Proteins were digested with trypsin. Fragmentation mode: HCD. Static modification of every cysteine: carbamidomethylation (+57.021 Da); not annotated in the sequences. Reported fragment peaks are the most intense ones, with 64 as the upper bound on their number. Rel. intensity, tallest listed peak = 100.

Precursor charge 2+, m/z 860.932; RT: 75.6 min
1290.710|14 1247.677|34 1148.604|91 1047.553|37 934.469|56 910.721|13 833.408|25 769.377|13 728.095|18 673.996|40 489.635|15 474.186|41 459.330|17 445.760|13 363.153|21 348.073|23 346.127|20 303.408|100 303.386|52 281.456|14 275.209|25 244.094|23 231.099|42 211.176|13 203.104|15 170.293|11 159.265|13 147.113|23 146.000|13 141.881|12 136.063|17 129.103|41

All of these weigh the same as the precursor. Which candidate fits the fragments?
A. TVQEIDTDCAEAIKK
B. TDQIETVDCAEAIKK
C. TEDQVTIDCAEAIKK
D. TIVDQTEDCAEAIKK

Choice C, TEDQVTIDCAEAIKK. Ion types: b and y; matched: 4 for A, 4 for B, 10 for C and 4 for D.

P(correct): 0.99
Fragment ions: 129.103 y(1)-H2O | 147.113 y(1) | 203.104 a(2) | 231.099 b(2) | 244.094 int. DQ | 275.209 y(2) | 346.127 b(3) | 459.330 y(4) | 474.186 b(4) | 769.377 b(7)-H2O | 934.469 y(8) | 1047.553 y(9) | 1148.604 y(10) | 1247.677 y(11)